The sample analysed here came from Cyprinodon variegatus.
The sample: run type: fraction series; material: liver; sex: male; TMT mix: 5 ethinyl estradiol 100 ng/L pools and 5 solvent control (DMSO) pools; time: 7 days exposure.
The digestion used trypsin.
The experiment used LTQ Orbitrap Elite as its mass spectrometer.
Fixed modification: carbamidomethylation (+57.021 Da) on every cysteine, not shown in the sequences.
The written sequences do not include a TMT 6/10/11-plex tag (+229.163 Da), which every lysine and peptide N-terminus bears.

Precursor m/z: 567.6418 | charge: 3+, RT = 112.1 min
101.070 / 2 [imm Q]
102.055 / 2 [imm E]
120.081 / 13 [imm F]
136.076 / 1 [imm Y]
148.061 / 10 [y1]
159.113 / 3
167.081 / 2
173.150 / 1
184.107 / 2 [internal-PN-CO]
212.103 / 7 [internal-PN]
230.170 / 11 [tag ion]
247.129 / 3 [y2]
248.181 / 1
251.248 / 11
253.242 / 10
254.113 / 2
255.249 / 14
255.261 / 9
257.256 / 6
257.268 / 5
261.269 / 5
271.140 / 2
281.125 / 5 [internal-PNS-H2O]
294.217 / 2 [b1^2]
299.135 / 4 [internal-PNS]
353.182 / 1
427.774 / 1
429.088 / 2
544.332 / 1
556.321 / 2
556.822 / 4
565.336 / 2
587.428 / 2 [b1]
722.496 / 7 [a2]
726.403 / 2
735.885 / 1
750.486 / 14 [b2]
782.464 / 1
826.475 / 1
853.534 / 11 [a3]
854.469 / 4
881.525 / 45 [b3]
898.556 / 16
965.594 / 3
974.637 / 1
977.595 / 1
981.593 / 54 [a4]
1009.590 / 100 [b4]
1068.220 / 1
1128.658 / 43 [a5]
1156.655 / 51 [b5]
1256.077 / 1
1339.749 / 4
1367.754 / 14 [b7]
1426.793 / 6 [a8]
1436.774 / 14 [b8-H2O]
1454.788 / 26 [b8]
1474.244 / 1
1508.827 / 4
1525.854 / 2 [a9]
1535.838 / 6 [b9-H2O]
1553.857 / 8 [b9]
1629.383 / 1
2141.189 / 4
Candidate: KYMQFPNSVE
Confidence in the match: firm, 99%
Runners-up: none
Share of listed intensity explained: 78%; Species: Cyprinodon variegatus; Residues the ladder does not order: P6-N7